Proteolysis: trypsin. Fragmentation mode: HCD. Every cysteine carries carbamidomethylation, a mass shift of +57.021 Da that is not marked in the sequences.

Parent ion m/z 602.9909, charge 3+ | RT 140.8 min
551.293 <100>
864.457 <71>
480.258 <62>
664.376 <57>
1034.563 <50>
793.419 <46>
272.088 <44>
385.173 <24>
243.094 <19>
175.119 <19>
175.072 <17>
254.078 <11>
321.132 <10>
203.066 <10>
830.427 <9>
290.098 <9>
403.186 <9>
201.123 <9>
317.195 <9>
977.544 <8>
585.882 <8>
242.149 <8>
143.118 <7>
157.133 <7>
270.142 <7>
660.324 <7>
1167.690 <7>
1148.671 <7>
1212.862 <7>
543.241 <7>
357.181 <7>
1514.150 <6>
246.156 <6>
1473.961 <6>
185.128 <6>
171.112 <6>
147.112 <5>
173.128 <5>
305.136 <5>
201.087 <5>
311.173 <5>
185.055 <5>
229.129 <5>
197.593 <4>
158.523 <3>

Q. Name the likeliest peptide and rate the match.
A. DSSLVSAIGLAELAYAAR
Match confidence: high

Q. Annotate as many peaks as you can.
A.
IG-CO internal	143.118
AI-CO internal	157.133
IG internal	171.112
SL-CO internal	173.128
a2	175.072
y1	175.119
b2-H2O	185.055
AI internal	185.128
AE internal	201.087
SL internal	201.123
b2	203.066
y2-NH3	229.129
AIG internal	242.149
y2	246.156
b3-H2O	272.088
b3	290.098
y3	317.195
b4-H2O	385.173
b4	403.186
y4	480.258
y5	551.293
b7	660.324
y6	664.376
y7	793.419
b9	830.427
y8	864.457
y9	977.544
y10	1034.563